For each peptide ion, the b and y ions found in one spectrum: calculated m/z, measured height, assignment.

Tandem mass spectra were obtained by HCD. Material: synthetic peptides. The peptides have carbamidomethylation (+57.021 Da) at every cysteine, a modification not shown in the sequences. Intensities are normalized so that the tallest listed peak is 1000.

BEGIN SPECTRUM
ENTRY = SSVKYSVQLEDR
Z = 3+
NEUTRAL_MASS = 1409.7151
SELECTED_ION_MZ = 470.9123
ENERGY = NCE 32
Ion m/z|int|Ion
175.071|150|b(2)+
175.119|380|y(1)+
266.640|30|y(4)++
290.146|380|y(2)+
326.669|30|b(6)++
380.203|10|y(6)++
402.235|40|b(4)+
419.188|570|y(3)+
532.273|1000|y(4)+
561.295|30|b(10)++
565.298|120|b(5)+
569.299|80|y(9)++
618.833|20|y(10)++
652.330|470|b(6)+
660.331|520|y(5)+
662.349|30|y(11)++
751.398|160|b(7)+
759.400|40|y(6)+
846.432|110|y(7)+
879.457|40|b(8)+
1009.495|170|y(8)+
END SPECTRUM

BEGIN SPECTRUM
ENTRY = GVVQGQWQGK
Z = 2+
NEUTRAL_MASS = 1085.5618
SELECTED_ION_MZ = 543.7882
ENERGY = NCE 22
Ion m/z|int|Ion
147.113|30|y(1)+
157.097|190|b(2)+
204.134|210|y(2)+
256.166|300|b(3)+
332.193|70|y(3)+
384.224|120|b(4)+
416.209|250|y(7)++
441.246|30|b(5)+
465.743|1000|y(8)++
515.277|20|y(9)++
518.272|130|y(4)+
569.304|40|b(6)+
646.331|60|y(5)+
703.352|710|y(6)+
755.383|40|b(7)+
831.411|470|y(7)+
883.442|90|b(8)+
930.479|180|y(8)+
940.464|20|b(9)+
END SPECTRUM

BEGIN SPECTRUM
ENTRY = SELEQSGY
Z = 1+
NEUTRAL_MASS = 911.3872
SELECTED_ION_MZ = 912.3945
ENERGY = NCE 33
Ion m/z|int|Ion
182.081|200|y(1)+
217.082|1000|b(2)+
239.103|250|y(2)+
326.135|110|y(3)+
330.166|620|b(3)+
454.193|130|y(4)+
459.209|330|b(4)+
587.267|50|b(5)+
674.299|60|b(6)+
END SPECTRUM

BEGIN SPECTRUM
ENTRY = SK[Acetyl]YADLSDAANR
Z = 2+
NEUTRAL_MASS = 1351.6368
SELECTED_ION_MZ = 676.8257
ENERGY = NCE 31
Ion m/z|int|Ion
175.119|40|y(1)+
258.145|770|b(2)+
289.162|30|y(2)+
360.199|40|y(3)+
421.208|250|b(3)+
431.236|240|y(4)+
492.245|30|b(4)+
546.263|70|y(5)+
607.272|30|b(5)+
633.295|300|y(6)+
746.379|310|y(7)+
861.406|360|y(8)+
932.443|590|y(9)+
1095.506|1000|y(10)+
END SPECTRUM

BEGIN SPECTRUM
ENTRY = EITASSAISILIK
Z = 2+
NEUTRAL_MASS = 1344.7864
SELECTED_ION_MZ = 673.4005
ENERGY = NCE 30
Ion m/z|int|Ion
147.113|200|y(1)+
243.134|280|b(2)+
260.197|120|y(2)+
344.182|110|b(3)+
373.281|220|y(3)+
486.365|80|y(4)+
573.397|220|y(5)+
686.481|280|y(6)+
757.518|290|y(7)+
844.550|540|y(8)+
931.582|1000|y(9)+
1002.619|470|y(10)+
1103.667|840|y(11)+
END SPECTRUM

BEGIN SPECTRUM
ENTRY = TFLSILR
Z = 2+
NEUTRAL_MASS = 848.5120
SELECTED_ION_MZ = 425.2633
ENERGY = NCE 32
Ion m/z|int|Ion
175.119|140|y(1)+
249.123|220|b(2)+
288.203|40|y(2)+
401.287|60|y(3)+
488.319|500|y(4)+
601.403|1000|y(5)+
748.472|70|y(6)+
END SPECTRUM

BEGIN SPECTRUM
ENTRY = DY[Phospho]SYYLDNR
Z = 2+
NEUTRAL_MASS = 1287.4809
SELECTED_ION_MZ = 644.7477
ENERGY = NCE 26
Ion m/z|int|Ion
175.119|70|y(1)+
289.162|370|y(2)+
359.064|770|b(2)+
404.189|450|y(3)+
446.096|460|b(3)+
517.273|680|y(4)+
609.159|140|b(4)+
680.336|1000|y(5)+
772.223|90|b(5)+
843.400|450|y(6)+
885.307|40|b(6)+
930.432|810|y(7)+
END SPECTRUM

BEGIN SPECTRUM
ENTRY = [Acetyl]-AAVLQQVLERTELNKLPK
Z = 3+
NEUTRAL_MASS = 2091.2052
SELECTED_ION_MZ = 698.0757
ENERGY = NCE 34
Ion m/z|int|Ion
147.113|80|y(1)+
185.092|580|b(2)+
244.166|980|y(2)+
284.160|1000|b(3)+
357.250|160|y(3)+
397.245|170|b(4)+
485.345|30|y(4)+
525.303|20|b(5)+
549.835|50|y(9)++
599.388|30|y(5)+
614.356|80|y(10)++
653.362|30|b(6)+
670.898|150|y(11)++
712.472|40|y(6)+
720.433|160|y(12)++
752.430|30|b(7)+
784.462|350|y(13)++
841.514|20|y(7)+
848.491|480|y(14)++
868.489|20|b(15)++
905.033|620|y(15)++
925.031|10|b(16)++
942.562|10|y(8)+
954.568|90|y(16)++
990.086|30|y(17)++
1567.917|20|y(13)+
END SPECTRUM

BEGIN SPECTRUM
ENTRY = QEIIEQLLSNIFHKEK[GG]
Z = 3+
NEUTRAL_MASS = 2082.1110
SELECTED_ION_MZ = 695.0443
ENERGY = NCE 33
Ion m/z|int|Ion
258.108|700|b(2)+
261.156|410|y(1)+
371.193|580|b(3)+
390.198|90|y(2)+
401.714|100|y(5)++
484.277|260|b(4)+
515.277|120|y(7)++
518.293|520|y(3)+
558.793|310|y(8)++
613.319|70|b(5)+
615.336|290|y(9)++
655.352|590|y(4)+
671.878|370|y(10)++
735.907|410|y(11)++
741.378|100|b(6)+
783.420|130|b(13)++
800.428|1000|y(12)++
802.421|800|y(5)+
854.462|120|b(7)+
856.970|590|y(13)++
913.512|400|y(14)++
915.505|230|y(6)+
1029.548|190|y(7)+
1116.580|780|y(8)+
1229.664|320|y(9)+
1342.748|140|y(10)+
END SPECTRUM

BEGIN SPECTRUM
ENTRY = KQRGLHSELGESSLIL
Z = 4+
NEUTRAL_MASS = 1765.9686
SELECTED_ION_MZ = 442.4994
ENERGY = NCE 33
Ion m/z|int|Ion
132.102|1000|y(1)+
245.186|150|y(2)+
257.161|10|b(2)+
360.717|50|b(6)++
369.540|20|b(10)+++
404.233|30|b(7)++
412.555|50|b(11)+++
441.565|10|b(12)+++
468.754|170|b(8)++
525.296|300|b(9)++
553.807|260|b(10)++
583.367|30|b(5)+
618.328|340|b(11)++
661.844|190|b(12)++
705.360|260|b(13)++
720.426|50|b(6)+
761.902|50|b(14)++
807.458|20|b(7)+
936.501|20|b(8)+
END SPECTRUM

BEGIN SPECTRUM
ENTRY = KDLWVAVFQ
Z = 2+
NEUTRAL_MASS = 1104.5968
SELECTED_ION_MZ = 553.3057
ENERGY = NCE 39
Ion m/z|int|Ion
147.076|1000|y(1)+
244.129|120|b(2)+
294.145|570|y(2)+
357.203|80|b(6)++
543.293|60|b(4)+
642.361|110|b(5)+
713.398|200|b(6)+
749.398|10|y(6)+
812.466|110|b(7)+
862.482|10|y(7)+
END SPECTRUM